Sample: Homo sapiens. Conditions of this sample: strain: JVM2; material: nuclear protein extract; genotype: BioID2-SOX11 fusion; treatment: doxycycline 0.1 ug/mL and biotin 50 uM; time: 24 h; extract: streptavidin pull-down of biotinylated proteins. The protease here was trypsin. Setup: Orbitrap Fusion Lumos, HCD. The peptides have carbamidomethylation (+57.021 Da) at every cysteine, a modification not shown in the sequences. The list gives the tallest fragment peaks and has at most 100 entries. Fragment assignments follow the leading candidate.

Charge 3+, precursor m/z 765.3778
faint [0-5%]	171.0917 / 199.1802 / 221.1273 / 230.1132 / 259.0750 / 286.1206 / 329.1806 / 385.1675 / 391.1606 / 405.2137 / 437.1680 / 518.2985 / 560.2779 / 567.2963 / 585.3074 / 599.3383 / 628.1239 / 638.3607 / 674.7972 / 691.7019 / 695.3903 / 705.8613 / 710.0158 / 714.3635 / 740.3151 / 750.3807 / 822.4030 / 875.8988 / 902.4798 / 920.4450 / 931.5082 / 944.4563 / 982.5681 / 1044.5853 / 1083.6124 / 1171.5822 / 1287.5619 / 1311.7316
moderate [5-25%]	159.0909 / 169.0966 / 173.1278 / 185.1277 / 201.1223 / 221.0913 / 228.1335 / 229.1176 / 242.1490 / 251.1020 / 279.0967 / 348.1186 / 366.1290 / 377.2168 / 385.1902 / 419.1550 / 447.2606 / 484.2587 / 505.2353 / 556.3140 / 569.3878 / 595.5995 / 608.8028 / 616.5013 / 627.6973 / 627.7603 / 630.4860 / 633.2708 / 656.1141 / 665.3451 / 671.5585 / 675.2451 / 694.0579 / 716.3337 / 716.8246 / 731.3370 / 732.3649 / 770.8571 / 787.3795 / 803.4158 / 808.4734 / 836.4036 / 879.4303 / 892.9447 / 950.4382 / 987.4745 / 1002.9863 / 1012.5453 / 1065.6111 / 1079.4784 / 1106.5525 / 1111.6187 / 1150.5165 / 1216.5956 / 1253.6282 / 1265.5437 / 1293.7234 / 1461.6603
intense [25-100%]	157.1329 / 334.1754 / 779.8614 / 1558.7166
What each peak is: no assignments
Top hit: no peptide assigned
Neutral mass: 2293.112 Da